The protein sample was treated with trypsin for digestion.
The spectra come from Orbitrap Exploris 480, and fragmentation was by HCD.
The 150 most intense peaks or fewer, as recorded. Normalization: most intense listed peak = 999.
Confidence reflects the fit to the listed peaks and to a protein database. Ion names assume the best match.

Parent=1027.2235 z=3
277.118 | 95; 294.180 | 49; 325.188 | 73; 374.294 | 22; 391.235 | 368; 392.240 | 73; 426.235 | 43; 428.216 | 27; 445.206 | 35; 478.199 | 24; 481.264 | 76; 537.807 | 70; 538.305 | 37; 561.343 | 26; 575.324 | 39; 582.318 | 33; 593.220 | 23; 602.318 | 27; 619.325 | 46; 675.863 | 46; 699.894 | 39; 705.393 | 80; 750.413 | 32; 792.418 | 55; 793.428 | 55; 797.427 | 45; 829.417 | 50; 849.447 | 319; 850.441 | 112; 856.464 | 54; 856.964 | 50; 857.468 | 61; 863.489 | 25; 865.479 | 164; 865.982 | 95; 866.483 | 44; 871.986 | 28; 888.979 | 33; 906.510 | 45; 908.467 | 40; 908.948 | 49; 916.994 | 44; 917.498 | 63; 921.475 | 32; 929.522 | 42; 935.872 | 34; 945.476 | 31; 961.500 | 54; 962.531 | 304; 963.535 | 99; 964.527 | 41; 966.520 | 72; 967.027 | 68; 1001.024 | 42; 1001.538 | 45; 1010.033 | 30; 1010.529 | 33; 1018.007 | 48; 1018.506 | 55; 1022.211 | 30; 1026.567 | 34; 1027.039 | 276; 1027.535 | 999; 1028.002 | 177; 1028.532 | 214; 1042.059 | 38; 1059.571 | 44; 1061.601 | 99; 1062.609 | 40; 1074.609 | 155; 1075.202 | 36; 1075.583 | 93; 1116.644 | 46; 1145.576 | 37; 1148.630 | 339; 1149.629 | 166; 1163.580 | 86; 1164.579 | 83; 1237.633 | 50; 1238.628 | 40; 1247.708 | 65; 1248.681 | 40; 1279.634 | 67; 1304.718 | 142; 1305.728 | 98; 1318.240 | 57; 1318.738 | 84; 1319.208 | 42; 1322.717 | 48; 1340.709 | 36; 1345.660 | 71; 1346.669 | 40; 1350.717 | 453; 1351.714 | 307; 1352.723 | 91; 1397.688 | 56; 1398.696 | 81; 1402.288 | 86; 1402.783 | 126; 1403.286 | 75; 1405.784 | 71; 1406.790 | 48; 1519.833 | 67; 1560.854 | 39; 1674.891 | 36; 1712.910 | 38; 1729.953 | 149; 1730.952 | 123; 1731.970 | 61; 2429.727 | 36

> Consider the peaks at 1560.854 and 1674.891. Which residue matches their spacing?
Delta = 114.037; match: asparagine (N) (residue mass 114.043).

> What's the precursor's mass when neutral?
3078.649 Da, i.e. (m/z − 1.00728) × 3.

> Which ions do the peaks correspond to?
y2 +FK 294.180 | y3 +P 391.235 | y5 +GI 561.343 | y7 +GS 705.393 | y8 +S 792.418 | y9 +G 849.447 | y10 +I 962.531 | y11 +V 1061.601 | y12 +S 1148.630 | y13 +V 1247.708 | y14 +G 1304.718 | y15 +T 1405.784 | y16 +N 1519.833 | y18 +PL 1729.953 | y18 2+ 865.479 | y27 2+ 1318.240 | y29 2+ +PA 1402.288 | b2 +FE 277.118 | b4 +PA 445.206 | b7 +PVR 797.427 | b12 1237.633 | b12 2+ 619.325 | b13 +L 1350.717 | b13 2+ 675.863 | b15 +PL 1560.854 | b16 +N 1674.891 | b18 2+ +TG 916.994 | b19 2+ +V 966.520 | b20 2+ +S 1010.033 | b21 2+ +V 1059.571 | y18-NH3 1712.910 | y18-H2O 2+ 856.464 | b18-NH3 2+ 908.467 | b20-H2O 2+ 1001.024 | b20-NH3 2+ 1001.538 | a13 1322.717 | internal PLN 325.188 | internal PLNT 426.235 | y3 13C 392.240 | y8 13C 793.428 | y18-H2O 2+ 13C 856.964 | y18-H2O 2+ 13C2 857.468 | y18 2+ 13C 865.982 | y18 2+ 13C2 866.483 | b18 2+ 13C 917.498 | y10 13C 963.535 | b19 2+ 13C 967.027 | b20 2+ 13C 1010.529 | y11 13C 1062.609 | y12 13C 1149.629 | b12 13C 1238.628 | y14 13C 1305.728 | y27 2+ 13C 1318.738 | b13 13C 1351.714 | b13 13C2 1352.723 | y29 2+ 13C 1402.783 | y29 2+ 13C2 1403.286 | y15 13C 1406.790 | y18 13C 1730.952 | y18 13C2 1731.970

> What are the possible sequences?
FEPAPVRPGNTALPLNTGVSVIGSGSGIPFK, probability 0.99

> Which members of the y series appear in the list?
y2, y3, y5, y7, y8, y9, y10, y11, y12, y13, y14, y15, y16, y18, y27 and y29.

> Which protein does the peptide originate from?
Serine protease (MXAN_0587, Q1DER8), residues 201 to 231.

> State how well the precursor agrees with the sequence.
The deviation from the calculated m/z of 1027.2240 is -0.5 ppm.